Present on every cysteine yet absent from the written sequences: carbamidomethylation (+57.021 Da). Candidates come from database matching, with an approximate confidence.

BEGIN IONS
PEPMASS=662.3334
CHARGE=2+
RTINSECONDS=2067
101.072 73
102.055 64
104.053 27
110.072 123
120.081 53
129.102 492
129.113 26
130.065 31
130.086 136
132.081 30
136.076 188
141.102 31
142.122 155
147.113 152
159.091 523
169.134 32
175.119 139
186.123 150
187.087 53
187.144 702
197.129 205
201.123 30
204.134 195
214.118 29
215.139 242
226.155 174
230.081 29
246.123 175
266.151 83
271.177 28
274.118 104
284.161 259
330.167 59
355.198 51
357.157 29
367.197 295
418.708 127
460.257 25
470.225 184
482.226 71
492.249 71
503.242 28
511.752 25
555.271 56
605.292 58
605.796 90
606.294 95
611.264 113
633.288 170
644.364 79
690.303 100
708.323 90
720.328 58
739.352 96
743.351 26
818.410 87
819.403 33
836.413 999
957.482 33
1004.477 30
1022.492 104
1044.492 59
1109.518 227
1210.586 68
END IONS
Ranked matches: {"ITSWPKEDYGK": "99%"}
Modifications: none; Monoisotopic mass: 1322.6507 Da; Precursor mass error: +1.2 ppm; Matched intensity: 81%; Bond coverage: 10 of 10; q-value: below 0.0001
Interpreted peaks:
ion	m/z
y1	147.11
y2	204.13
y3	367.20
y4	482.23
y5	611.26
y6	739.35
y7	836.41
y7^2	418.71
y8	1022.49
y8^2	511.75
y9	1109.52
y9^2	555.27
y10	1210.59
y10^2	605.80
b2	215.14
b8	957.48
y1-H2O	129.10
y1-NH3	130.09
y2-H2O	186.12
y7-H2O	818.41
y7-NH3	819.40
y8-H2O	1004.48
y8-NH3^2	503.24
b2-H2O	197.13
b3-H2O	284.16
b8-H2O^2	470.23
a2	187.14
int(PK)	226.16
int(SW-CO)	246.12
int(SW)	274.12
int(PKE)	355.20
int(PKEDY)	633.29
Imm-E	102.06
Imm-Y	136.08
Imm-W	159.09
y10^2 M+1	606.29

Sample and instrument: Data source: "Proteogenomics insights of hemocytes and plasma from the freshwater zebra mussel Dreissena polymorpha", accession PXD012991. Species of origin: Dreissena polymorpha. Protease used: trypsin. Instrument: Q Exactive.